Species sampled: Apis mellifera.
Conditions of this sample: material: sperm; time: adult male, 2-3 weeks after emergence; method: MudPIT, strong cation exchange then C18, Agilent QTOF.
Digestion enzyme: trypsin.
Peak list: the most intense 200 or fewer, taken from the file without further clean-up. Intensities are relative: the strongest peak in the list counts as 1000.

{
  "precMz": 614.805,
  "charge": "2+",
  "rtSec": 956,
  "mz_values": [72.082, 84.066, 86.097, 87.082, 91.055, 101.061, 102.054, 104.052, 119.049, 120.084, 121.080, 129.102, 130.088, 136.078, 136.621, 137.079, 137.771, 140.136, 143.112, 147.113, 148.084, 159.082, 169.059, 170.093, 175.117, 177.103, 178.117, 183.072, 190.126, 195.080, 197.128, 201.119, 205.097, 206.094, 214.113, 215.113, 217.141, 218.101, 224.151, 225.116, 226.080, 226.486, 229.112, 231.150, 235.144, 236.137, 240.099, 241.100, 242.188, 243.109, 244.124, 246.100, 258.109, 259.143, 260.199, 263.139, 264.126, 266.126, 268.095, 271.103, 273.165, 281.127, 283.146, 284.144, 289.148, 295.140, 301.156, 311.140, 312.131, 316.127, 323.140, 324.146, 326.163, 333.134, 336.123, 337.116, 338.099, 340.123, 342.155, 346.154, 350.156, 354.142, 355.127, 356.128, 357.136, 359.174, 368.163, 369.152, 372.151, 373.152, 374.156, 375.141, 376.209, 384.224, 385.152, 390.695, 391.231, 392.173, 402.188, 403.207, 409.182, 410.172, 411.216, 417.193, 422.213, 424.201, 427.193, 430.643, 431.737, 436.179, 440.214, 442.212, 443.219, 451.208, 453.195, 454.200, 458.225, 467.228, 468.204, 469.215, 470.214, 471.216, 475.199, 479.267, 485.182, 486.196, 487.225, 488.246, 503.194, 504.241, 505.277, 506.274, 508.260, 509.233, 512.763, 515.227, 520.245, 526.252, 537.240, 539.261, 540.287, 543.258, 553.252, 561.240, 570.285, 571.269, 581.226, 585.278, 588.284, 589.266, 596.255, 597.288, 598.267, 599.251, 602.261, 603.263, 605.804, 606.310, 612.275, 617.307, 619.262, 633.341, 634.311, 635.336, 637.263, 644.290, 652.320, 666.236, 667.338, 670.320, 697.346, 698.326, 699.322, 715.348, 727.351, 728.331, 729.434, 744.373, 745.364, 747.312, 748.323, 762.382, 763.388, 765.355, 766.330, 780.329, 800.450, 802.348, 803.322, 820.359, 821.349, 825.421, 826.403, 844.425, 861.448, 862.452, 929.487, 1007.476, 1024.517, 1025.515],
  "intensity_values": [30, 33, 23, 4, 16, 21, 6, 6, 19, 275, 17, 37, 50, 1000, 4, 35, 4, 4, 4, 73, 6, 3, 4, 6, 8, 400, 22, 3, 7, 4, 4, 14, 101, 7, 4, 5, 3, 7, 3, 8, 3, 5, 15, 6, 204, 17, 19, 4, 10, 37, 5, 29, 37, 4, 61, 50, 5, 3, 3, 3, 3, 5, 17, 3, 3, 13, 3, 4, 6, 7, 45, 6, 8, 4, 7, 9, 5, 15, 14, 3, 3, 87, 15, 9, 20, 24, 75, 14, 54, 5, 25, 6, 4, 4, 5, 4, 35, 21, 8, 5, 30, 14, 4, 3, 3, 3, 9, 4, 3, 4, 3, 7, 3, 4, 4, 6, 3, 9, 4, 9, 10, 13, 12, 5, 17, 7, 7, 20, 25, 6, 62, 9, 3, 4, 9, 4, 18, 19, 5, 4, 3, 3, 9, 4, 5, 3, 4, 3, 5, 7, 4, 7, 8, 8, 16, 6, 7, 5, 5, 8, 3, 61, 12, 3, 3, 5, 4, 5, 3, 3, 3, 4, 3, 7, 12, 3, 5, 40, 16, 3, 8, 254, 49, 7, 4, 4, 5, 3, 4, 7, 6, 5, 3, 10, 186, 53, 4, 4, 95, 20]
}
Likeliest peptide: GFYVEQNMLK
ID confidence: high, 99%
Mods: none
Matched intensity: 77%
Residues whose order the peaks leave open: G1-F2
Peak identities:
72.082 immonium V
86.097 immonium L/I
102.054 immonium E
104.052 immonium M
120.084 immonium F
129.102 y1-H2O+
130.088 y1-NH3+
136.078 immonium Y
137.079 immonium Y isotope
147.113 y1+
177.103 a2+
205.097 b2+
215.113 internal-QN-CO
235.144 internal-YV-CO
240.099 internal-EQ-H2O
241.100 internal-EQ-H2O isotope
242.188 y2-H2O+
243.109 internal-QN
258.109 internal-EQ
260.199 y2+
263.139 internal-YV
283.146 internal-FY-CO
284.144 internal-FY-CO isotope
311.140 internal-FY
350.156 b3-H2O+
354.142 internal-EQN-H2O
359.174 internal-NML
368.163 b3+
372.151 internal-EQN
373.152 internal-EQN isotope
391.231 y3+
467.228 b4+
471.216 internal-VEQN
488.246 y4-NH3+
503.194 internal-EQNM
504.241 y8-NH3++
505.277 y4+
506.274 y4+ isotope
512.763 y8++
520.245 internal-YVEQ
605.804 precursor-H2O++
606.310 precursor-H2O++ isotope
633.341 y5+
744.373 y6-H2O+
745.364 y6-NH3+
762.382 y6+
763.388 y6+ isotope
820.359 b7-H2O+
821.349 b7-NH3+
844.425 y7-NH3+
861.448 y7+
862.452 y7+ isotope
1007.476 y8-NH3+
1024.517 y8+
1025.515 y8+ isotope